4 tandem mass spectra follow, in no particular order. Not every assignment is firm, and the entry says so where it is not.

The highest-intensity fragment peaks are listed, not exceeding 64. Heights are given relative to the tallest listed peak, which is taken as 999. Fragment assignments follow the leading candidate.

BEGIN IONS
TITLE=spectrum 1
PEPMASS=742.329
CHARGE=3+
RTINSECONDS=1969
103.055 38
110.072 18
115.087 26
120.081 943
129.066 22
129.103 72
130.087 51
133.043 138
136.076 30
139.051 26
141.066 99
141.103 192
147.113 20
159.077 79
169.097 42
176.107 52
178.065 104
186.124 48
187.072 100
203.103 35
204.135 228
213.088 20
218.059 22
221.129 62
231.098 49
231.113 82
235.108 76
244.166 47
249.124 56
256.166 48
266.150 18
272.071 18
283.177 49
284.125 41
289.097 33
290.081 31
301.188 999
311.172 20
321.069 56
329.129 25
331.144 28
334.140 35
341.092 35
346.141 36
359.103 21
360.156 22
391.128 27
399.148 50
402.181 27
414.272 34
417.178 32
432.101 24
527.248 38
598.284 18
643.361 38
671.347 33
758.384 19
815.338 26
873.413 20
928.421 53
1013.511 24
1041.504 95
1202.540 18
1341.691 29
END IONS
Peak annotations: 204.135: y1 +K[Carbamidomethyl], 301.188: y2 +P, 414.272: y3 +I, 1341.691: y12, 671.347: y12(2+), 187.072: b2 +AD, 334.140: b3 +F, 186.124: y1-18, 283.177: y2-18, 417.178: b4-18, 159.077: a2, 129.066: internal AG, 141.103: internal PA-28, 169.097: internal PA, 203.103: internal TE-28, 213.088: internal TE-18, 218.059: internal GC[Carbamidomethyl], 221.129: internal FT-28, 231.098: internal TE, 231.113: internal FT-18, 249.124: internal FT, 272.071: internal EC[Carbamidomethyl]-18, 284.125: internal PAD, 289.097: internal AGC[Carbamidomethyl], 290.081: internal EC[Carbamidomethyl], 321.069: internal C[Carbamidomethyl]C[Carbamidomethyl], 329.129: internal C[Carbamidomethyl]PA, 331.144: internal GC[Carbamidomethyl]L, 391.128: internal TEC[Carbamidomethyl], 402.181: internal AGC[Carbamidomethyl]L, 527.248: internal PADDK, 598.284: internal PADDKA, 120.081: F immonium, 133.043: C(cam) immonium
Suggested sequence: ADFTEC[Carbamidomethyl]C[Carbamidomethyl]PADDKAGC[Carbamidomethyl]LIPK[Carbamidomethyl] 0.30

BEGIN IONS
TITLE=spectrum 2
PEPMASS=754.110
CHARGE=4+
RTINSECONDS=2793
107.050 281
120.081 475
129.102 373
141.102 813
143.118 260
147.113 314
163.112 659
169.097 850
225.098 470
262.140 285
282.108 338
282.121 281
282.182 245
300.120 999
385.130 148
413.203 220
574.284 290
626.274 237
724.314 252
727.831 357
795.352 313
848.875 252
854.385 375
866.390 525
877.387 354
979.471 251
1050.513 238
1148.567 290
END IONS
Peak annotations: 147.113: y1 +K, 262.140: y2 +D, 724.314: y6, 795.352: y7 +A, 866.390: y8 +A, 979.471: y9 +L, 1050.513: y10 +A, 574.284: y11(2+) +P, 225.098: b2 +SH, 385.130: b3 +C[Carbamidomethyl], 854.385: b7, 727.831: b12(2+), 877.387: b15(2+) +PSD, 129.102: y1-18, 141.102: internal PA-28, 169.097: internal PA, 282.108: internal PSD-18, 282.182: internal LPA, 300.120: internal PSD, 413.203: internal DLPS, 120.081: F immonium
Suggested sequence: SHC[Carbamidomethyl]IAE[Carbamidomethyl]VKEDDLPSDLPALAADFAEDK 0.30; or SH[Carbamidomethyl]C[Carbamidomethyl]IAEVKEDDLPSDLPALAADFAEDK 0.20

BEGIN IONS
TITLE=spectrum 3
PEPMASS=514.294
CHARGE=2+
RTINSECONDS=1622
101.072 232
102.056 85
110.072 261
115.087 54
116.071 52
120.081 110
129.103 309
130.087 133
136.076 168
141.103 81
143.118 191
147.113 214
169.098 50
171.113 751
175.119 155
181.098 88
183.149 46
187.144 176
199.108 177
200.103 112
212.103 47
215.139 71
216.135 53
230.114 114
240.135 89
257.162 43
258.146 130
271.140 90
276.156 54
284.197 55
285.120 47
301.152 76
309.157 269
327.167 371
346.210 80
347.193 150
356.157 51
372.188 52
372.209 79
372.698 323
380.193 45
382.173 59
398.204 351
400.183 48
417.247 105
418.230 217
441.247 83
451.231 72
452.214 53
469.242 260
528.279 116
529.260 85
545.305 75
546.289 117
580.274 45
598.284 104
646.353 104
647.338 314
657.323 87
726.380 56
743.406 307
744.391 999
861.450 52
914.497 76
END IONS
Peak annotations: 147.113: y1 +K, 276.156: y2 +Q[Deamidated], 347.193: y3 +A, 418.230: y4 +A, 546.289: y5 +Q, 647.338: y6 +T, 744.391: y7 +P, 372.698: y7(2+), 914.497: y9 +GI, 171.113: b2 +IG, 284.197: b3 +I, 129.103: y1-18, 130.087: y1-17, 258.146: y2-18, 529.260: y5-17, 726.380: y7-18, 143.118: a2, 271.140: internal QAA, 301.152: internal TQA, 309.157: internal PTQ-18, 327.167: internal PTQ, 372.188: internal TQAA, 398.204: internal PTQA, 400.183: internal QAAQ[Deamidated], 469.242: internal PTQAA, 598.284: internal PTQAAQ[Deamidated], 101.072: Q immonium
Suggested sequence: IGIPTQAAQ[Deamidated]K 0.90; or IGIPTQ[Deamidated]AAQK 0.05

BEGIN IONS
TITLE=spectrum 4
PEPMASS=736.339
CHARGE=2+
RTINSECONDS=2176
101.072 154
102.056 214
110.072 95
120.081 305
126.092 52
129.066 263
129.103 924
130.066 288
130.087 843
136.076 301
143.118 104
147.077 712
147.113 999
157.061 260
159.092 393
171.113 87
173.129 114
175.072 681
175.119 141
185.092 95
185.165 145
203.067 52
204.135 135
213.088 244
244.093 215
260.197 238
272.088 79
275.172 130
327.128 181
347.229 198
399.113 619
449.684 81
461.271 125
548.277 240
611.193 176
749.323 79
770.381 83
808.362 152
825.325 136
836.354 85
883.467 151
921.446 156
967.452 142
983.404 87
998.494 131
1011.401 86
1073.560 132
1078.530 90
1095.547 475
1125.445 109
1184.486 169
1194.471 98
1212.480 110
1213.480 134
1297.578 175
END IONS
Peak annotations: -
Suggested sequence: unidentified

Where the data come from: The sample was obtained from Equus caballus. Enzymatic digestion was performed using trypsin. Instrument of acquisition: Q Exactive.